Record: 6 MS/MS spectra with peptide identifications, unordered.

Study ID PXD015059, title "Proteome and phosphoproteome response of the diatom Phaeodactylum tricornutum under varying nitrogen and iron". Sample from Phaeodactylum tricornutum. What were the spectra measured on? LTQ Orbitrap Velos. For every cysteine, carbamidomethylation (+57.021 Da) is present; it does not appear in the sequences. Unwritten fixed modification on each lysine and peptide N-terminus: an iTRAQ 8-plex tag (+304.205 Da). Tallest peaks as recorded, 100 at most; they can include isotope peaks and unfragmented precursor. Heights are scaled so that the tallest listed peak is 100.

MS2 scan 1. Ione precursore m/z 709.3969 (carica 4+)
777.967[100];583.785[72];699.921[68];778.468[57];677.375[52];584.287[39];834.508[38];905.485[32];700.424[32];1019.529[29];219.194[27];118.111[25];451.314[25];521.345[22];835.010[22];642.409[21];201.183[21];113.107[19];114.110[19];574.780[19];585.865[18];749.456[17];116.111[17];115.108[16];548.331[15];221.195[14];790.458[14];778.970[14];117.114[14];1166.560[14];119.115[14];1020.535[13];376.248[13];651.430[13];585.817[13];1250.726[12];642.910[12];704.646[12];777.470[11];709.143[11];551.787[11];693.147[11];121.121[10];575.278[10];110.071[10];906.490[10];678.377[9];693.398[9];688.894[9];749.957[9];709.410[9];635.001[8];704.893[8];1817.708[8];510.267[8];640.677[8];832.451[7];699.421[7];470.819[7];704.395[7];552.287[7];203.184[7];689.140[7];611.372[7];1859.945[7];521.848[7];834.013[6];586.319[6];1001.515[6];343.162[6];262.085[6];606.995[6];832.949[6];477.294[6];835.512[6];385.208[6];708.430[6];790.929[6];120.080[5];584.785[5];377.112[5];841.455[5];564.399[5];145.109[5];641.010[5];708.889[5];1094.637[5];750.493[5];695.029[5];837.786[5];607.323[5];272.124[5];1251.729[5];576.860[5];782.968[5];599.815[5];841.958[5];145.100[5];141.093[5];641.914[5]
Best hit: ATAELDNM[+15.9949]LGVDIETGKK isolated at M+1, near certain
Calculated mass: 2832.5671 Da | Matched intensity: 64%
Marked peaks:
113.107  reporter
114.110  reporter
115.108  reporter
116.111  reporter
117.114  reporter
118.111  reporter
119.115  reporter
121.121  reporter
262.085  int(NM[+15.9949])
272.124  int(GVD)
343.162  int(LDN)
376.248  b_1
377.112  int(DNM[+15.9949])
385.208  int(LGVD)
451.314  y_1
470.819  y_3²⁺
477.294  b_2
521.345  y_4²⁺
521.848  y_4²⁺ 13C
548.331  b_3
576.860  y_5-H2O²⁺
585.865  y_5²⁺
642.409  y_6²⁺
642.910  y_6²⁺ 13C
677.375  b_4
678.377  b_4 13C
693.147  precursor-CH4SO⁴⁺
693.398  precursor-CH4SO⁴⁺ 13C
699.921  y_7²⁺
700.424  y_7²⁺ 13C
704.646  precursor-H2O⁴⁺
704.893  precursor-NH3⁴⁺
709.143  precursor⁴⁺
749.456  y_8²⁺
749.957  y_8²⁺ 13C
777.967  y_9²⁺
778.468  y_9²⁺ 13C
778.970  y_9²⁺ 13C2
790.458  b_5
834.508  y_10²⁺
835.010  y_10²⁺ 13C
835.512  y_10²⁺ 13C2
905.485  b_6
906.490  b_6 13C
1001.515  b_7-H2O
1019.529  b_7
1020.535  b_7 13C
1166.560  b_8

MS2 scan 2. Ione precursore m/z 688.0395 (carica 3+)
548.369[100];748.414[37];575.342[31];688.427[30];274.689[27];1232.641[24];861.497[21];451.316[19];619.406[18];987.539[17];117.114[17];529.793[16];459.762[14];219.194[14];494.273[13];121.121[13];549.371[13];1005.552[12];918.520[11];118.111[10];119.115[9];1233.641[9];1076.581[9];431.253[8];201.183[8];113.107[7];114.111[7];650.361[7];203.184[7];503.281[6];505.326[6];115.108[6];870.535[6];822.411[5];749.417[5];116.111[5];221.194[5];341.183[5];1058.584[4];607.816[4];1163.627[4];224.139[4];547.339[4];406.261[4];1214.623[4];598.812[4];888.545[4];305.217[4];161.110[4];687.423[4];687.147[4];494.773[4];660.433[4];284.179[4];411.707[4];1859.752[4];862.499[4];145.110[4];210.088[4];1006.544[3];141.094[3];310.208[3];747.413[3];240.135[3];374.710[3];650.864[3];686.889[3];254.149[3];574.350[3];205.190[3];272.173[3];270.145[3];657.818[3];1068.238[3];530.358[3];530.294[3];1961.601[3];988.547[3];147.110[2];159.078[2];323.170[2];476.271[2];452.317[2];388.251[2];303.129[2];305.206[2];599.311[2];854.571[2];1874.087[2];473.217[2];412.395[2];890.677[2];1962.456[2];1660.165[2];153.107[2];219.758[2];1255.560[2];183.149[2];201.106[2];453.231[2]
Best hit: TVGGEIGSASS[+79.9663]LAPK, very likely or TVGGEIGSAS[+79.9663]SLAPK, long shot
Too few site-determining ions to place the modification firmly.
Calculated mass: 2061.0969 Da | Matched intensity: 58%
Marked peaks (best match):
113.107  reporter
114.111  reporter
115.108  reporter
116.111  reporter
117.114  reporter
118.111  reporter
119.115  reporter
121.121  reporter
159.078  int(SA)
274.689  y_2²⁺
303.129  int(GSAS)
305.217  tag ion
310.208  y_3²⁺
406.261  b_1
451.316  y_1
452.317  y_1 13C
505.326  b_2
530.358  y_2-H2O
548.369  y_2
549.371  y_2 13C
619.406  y_3
748.414  b_5
749.417  b_5 13C
861.497  b_6
862.499  b_6 13C
888.545  y_6-H3PO4
918.520  b_7
987.539  b_8-H2O
988.547  b_8-H2O 13C
1005.552  b_8
1006.544  b_8 13C
1058.584  b_9-H2O
1076.581  b_9
1163.627  b_10
1232.641  b_11-H3PO4
1233.641  b_11-H3PO4 13C

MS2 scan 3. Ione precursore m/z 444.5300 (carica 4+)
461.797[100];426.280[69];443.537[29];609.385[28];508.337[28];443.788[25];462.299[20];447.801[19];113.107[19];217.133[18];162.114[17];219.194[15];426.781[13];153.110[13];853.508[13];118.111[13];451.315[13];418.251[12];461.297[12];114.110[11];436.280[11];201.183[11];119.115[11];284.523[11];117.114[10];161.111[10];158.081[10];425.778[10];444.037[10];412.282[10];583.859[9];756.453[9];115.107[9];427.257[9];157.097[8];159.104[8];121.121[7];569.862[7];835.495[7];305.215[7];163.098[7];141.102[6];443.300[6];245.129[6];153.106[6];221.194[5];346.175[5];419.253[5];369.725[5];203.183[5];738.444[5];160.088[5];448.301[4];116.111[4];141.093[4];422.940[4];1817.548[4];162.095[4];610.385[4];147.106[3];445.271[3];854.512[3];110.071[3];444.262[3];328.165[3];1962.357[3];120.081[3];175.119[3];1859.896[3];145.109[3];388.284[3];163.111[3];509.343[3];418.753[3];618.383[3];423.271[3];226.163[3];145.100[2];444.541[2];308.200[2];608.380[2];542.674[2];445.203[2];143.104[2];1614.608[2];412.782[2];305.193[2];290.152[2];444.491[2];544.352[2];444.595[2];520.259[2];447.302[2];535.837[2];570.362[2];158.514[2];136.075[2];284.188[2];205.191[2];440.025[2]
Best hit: NKAPFTGK, near certain
Calculated mass: 1774.0869 Da | Matched intensity: 56%
Marked peaks:
113.107  reporter
114.110  reporter
115.107  reporter
116.111  reporter
117.114  reporter
118.111  reporter
119.115  reporter
121.121  reporter
217.133  int(PF-CO)
226.163  y_1²⁺
245.129  int(PF)
305.193  y_3²⁺
305.215  tag ion
328.165  int(PFT-H2O)
346.175  int(PFT)
369.725  y_4-H2O²⁺
418.251  y_5-H2O²⁺
418.753  y_5-H2O²⁺ 13C
426.280  b_2²⁺
426.781  b_2²⁺ 13C
427.257  y_5²⁺
440.025  precursor-H2O⁴⁺
451.315  y_1
461.797  b_3²⁺
462.299  b_3²⁺ 13C
508.337  y_2
509.343  y_2 13C
583.859  b_5²⁺
609.385  y_3
610.385  y_3 13C
738.444  y_4-H2O
756.453  y_4
835.495  y_5-H2O
853.508  y_5
854.512  y_5 13C

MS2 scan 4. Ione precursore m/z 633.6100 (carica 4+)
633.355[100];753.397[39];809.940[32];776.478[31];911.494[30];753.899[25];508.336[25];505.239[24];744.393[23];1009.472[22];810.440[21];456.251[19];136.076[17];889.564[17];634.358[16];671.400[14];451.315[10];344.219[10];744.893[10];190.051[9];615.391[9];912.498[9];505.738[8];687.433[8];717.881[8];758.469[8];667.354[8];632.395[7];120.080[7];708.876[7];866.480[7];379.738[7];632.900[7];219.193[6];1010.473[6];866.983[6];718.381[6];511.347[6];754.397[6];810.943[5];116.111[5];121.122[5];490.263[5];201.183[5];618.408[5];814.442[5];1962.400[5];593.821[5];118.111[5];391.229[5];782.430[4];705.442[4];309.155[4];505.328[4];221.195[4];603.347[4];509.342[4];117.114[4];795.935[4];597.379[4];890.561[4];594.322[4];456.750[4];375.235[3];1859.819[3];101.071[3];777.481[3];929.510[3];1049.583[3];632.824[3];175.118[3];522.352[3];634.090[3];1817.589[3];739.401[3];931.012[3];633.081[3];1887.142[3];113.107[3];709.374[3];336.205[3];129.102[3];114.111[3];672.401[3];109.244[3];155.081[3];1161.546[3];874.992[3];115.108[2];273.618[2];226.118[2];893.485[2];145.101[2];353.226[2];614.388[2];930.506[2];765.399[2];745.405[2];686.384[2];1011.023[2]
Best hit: LSGGLSTEHFTALLQYGK isolated at M+1, near certain
Calculated mass: 2529.4052 Da | Matched intensity: 52%
Marked peaks:
101.071  imm(Q)
113.107  reporter
114.111  reporter
115.108  reporter
116.111  reporter
117.114  reporter
118.111  reporter
121.122  reporter
136.076  imm(Y)
336.205  y_3²⁺
451.315  y_1
505.328  b_2
508.336  y_2
509.342  y_2 13C
593.821  b_9²⁺
594.322  b_9²⁺ 13C
633.355  precursor⁴⁺
667.354  b_10²⁺
671.400  y_3
672.401  y_3 13C
708.876  b_11-H2O²⁺
709.374  b_11-H2O²⁺ 13C
717.881  b_11²⁺
718.381  b_11²⁺ 13C
744.393  b_12-H2O²⁺
744.893  b_12-H2O²⁺ 13C
745.405  b_12-H2O²⁺ 13C2
753.397  b_12²⁺
753.899  b_12²⁺ 13C
754.397  b_12²⁺ 13C2
782.430  y_4-NH3
809.940  b_13²⁺
810.440  b_13²⁺ 13C
810.943  b_13²⁺ 13C2
866.480  b_14²⁺
866.983  b_14²⁺ 13C
1049.583  b_8

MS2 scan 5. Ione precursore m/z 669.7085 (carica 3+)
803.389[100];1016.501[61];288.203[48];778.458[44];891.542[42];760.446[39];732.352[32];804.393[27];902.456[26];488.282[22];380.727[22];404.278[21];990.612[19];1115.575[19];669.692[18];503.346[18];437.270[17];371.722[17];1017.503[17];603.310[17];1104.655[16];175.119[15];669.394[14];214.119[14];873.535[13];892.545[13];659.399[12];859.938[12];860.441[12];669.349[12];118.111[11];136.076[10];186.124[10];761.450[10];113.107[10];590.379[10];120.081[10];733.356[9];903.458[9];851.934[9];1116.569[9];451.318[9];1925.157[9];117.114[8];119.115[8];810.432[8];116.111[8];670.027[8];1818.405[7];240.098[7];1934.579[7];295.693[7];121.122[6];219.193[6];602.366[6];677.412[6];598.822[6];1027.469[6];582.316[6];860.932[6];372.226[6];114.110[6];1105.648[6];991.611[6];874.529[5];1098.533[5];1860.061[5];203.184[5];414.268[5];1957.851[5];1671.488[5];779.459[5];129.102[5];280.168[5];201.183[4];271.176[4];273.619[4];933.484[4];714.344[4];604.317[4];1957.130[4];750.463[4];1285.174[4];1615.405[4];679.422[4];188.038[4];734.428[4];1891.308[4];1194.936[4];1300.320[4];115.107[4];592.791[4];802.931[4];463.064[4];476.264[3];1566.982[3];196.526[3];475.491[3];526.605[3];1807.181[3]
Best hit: VVSSTLVNVAEDAELR isolated at M+1, near certain
Calculated mass: 2005.0998 Da | Matched intensity: 69%
Marked peaks:
113.107  reporter
114.110  reporter
115.107  reporter
116.111  reporter
117.114  reporter
118.111  reporter
119.115  reporter
121.122  reporter
175.119  y_1
186.124  int(VN-CO)
214.119  int(VN)
271.176  y_2-NH3
288.203  y_2
404.278  b_1
488.282  y_4
503.346  b_2
590.379  b_3
603.310  y_5
604.317  y_5 13C
659.399  b_4-H2O
677.412  b_4
714.344  y_6-H2O
732.352  y_6
733.356  y_6 13C
750.463  a_5
760.446  b_5-H2O
761.450  b_5-H2O 13C
778.458  b_5
779.459  b_5 13C
803.389  y_7
804.393  y_7 13C
873.535  b_6-H2O
874.529  b_6-H2O 13C
891.542  b_6
892.545  b_6 13C
902.456  y_8
903.458  y_8 13C
990.612  b_7
991.611  b_7 13C
1016.501  y_9
1017.503  y_9 13C
1098.533  y_10-NH3
1104.655  b_8
1105.648  b_8 13C
1115.575  y_10
1116.569  y_10 13C

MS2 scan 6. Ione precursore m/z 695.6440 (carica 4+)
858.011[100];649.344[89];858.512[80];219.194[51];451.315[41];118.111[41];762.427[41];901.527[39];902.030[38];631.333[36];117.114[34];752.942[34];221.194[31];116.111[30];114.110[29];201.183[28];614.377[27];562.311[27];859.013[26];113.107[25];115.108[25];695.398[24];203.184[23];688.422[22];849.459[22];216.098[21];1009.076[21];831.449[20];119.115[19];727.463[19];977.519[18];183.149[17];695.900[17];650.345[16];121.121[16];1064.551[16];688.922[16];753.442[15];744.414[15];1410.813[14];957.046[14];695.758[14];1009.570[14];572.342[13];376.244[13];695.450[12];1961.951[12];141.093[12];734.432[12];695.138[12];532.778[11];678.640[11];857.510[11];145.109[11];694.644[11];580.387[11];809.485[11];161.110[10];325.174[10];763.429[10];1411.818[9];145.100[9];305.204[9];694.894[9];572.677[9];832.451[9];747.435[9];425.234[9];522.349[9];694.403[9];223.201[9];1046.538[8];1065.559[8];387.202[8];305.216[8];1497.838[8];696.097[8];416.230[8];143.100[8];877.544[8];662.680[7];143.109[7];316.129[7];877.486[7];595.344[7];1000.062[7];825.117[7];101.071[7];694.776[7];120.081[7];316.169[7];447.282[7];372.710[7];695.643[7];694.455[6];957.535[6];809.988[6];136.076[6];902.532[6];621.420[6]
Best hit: AADSISQSPIESEKLYK isolated at M+1, near certain
Calculated mass: 2777.5579 Da | Matched intensity: 71%
Marked peaks:
101.071  imm(Q)
113.107  reporter
114.110  reporter
115.108  reporter
116.111  reporter
117.114  reporter
118.111  reporter
119.115  reporter
121.121  reporter
136.076  imm(Y)
216.098  int(SQ)
305.216  tag ion
376.244  b_1
447.282  b_2
451.315  y_1
562.311  b_3
572.342  y_9³⁺
572.677  y_9³⁺ 13C
580.387  y_4²⁺
614.377  y_2
631.333  b_4-H2O
649.344  b_4
650.345  b_4 13C
688.422  y_6²⁺
688.922  y_6²⁺ 13C
695.398  precursor⁴⁺
695.643  precursor⁴⁺ 13C
695.900  precursor⁴⁺ 13C2
727.463  y_3
734.432  a_5
744.414  b_5-H2O
752.942  y_7²⁺
753.442  y_7²⁺ 13C
762.427  b_5
763.429  b_5 13C
809.485  y_8²⁺
809.988  y_8²⁺ 13C
831.449  b_6-H2O
832.451  b_6-H2O 13C
849.459  b_6
858.011  y_9²⁺
858.512  y_9²⁺ 13C
859.013  y_9²⁺ 13C2
901.527  y_10²⁺
902.030  y_10²⁺ 13C
902.532  y_10²⁺ 13C2
957.046  y_11-NH3²⁺
957.535  y_11-NH3²⁺ 13C
977.519  b_7
1000.062  y_12-H2O²⁺
1009.076  y_12²⁺
1009.570  y_12²⁺ 13C
1046.538  b_8-H2O
1064.551  b_8
1065.559  b_8 13C